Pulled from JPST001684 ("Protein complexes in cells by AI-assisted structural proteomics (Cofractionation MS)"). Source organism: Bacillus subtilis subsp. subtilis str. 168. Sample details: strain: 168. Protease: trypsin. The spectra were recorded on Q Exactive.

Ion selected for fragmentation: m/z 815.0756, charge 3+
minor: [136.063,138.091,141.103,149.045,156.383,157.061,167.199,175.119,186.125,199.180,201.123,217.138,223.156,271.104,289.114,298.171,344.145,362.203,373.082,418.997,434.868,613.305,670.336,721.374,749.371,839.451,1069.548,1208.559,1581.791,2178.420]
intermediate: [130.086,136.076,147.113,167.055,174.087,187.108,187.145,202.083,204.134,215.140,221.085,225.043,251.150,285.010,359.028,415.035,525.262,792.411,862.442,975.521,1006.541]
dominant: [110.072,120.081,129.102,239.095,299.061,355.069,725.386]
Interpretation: NSSLSKEEAFDFLIHSLYGTGK
Confidence: 0.90
Other possibilities: -
Mods: none
Molecular formula: C110H167N27O36
Calculated monoisotopic mass: 2442.2067 Da
Precursor error: -0.7 ppm
Explained intensity: 48%
Taxon: Bacillus subtilis
Residues the ladder does not order: N1-S2, L4-D11, F12-L13, S16-L17, G19-T20
Assigned peaks: imm H (110.072), imm F (120.081), y1-H2O (129.102), y1-NH3 (130.086), imm Y (136.076), y1 (147.113), a2 (174.087), y2-H2O (186.125), y2-NH3 (187.108), internal SL (201.123), b2 (202.083), y2 (204.134), internal IH-CO (223.156), internal IH (251.150), b3-H2O (271.104), b3 (289.114), y4 (362.203), y5 (525.262), y7 (725.386), y8 (862.442), y9 (975.521), y19-NH3^2 (1069.548), b11 (1208.559), b14 (1581.791)